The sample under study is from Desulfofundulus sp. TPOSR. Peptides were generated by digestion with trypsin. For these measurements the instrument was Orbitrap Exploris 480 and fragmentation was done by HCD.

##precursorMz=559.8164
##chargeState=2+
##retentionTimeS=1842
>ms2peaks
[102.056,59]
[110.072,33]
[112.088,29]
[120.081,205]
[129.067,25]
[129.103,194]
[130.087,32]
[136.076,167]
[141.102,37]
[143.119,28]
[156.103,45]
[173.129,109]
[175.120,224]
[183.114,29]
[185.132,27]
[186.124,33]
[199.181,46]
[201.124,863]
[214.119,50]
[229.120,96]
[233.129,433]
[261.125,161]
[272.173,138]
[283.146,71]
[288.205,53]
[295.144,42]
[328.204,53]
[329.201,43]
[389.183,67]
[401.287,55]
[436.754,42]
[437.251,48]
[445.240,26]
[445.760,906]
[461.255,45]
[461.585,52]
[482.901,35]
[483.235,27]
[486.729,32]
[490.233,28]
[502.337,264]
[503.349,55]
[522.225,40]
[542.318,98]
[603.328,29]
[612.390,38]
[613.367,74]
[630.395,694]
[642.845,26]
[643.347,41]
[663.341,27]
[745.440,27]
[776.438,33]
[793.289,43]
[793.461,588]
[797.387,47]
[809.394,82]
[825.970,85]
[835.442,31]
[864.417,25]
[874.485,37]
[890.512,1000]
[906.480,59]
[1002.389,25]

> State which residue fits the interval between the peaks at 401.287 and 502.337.
For a gap of 101.050, the match is threonine (T), with residue mass 101.048.

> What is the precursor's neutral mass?
From (m/z − 1.00728) × 2 we get 1117.618 Da.

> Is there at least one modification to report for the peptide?
No.

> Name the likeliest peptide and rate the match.
DIPYQTLIR (confidence 0.99)

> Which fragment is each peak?
112.09  Imm-R-17
136.08  Imm-Y
175.12  y1
201.12  a2
229.12  b2
233.13  internal PY-28
261.13  internal PY
288.21  y2
389.18  internal PYQ
401.29  y3
436.75  y7-18^2+
437.25  y7-17^2+
445.76  y7^2+
490.23  internal PYQT
502.34  y4
612.39  y5-18
613.37  y5-17
630.40  y5
776.44  y6-17
793.46  y6
890.51  y7

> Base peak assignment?
mz=890.512; ion=y7; description=the last 7 residues (PYQTLIR), charge 1+

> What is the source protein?
Uncharacterized protein (GFC01_09490, A0A6N7ISK4, Desulfofundulus thermobenzoicus), residues 84 to 92.